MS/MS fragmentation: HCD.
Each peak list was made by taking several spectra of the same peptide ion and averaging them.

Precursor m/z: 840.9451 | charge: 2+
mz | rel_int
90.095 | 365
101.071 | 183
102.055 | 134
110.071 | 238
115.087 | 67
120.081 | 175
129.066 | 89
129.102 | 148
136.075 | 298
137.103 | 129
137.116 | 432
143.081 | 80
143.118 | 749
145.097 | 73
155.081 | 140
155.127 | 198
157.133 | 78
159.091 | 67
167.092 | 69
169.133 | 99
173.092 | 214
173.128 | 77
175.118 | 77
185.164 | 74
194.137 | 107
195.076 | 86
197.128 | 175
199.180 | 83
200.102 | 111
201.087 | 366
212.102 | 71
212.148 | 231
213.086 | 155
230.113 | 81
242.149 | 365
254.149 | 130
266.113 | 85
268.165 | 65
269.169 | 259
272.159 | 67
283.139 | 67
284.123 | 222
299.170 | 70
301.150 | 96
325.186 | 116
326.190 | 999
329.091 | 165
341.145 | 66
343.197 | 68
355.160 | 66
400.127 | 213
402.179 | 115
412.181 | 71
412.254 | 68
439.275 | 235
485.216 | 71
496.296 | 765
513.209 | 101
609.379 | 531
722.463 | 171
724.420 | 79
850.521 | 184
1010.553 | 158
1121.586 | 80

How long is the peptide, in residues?
Number of residues: 18.

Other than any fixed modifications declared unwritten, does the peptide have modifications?
Yes, the peptide is modified: carbamidomethylation on C8 and a heavy SILAC label on K18.

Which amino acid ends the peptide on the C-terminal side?
Lysine, i.e. K.

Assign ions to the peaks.
- y4, 326.190
- y6, 496.296
- a2, 143.118
- y7, 609.379
- y1-H2O, 137.116
- internal AE, 201.087
- b3, 242.149
- y3, 269.169
- y5, 439.275
- y2, 212.148
- internal TA, 173.092
- y1, 155.127
- y10, 850.521
- Q immonium, 101.071
- y8, 722.463
- y11, 1010.553
- internal TA-H2O, 155.081
- E immonium, 102.055
- internal C[Carbamidomethyl]GAI, 402.179
- internal AQ, 200.102
- y2-H2O, 194.137
- internal TAQ, 301.150
- internal GA, 129.066
- y12-NH3, 1121.586
- internal TA-CO, 145.097
- internal TAQ-H2O, 283.139

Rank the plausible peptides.
GIAETAQC[Carbamidomethyl]GAILGIGGGK[Label:13C(6)15N(2)]
Match probability: 95%

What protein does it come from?
Glycerol dehydrogenase (gldA, P0A9S5), residues 78 to 95.

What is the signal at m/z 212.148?
The peak at m/z 212.148 is the ion y2, which here means the last 2 residues (GK), charge 1+.

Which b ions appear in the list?
b3.

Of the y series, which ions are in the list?
y1, y2, y3, y4, y5, y6, y7, y8, y10 and y11.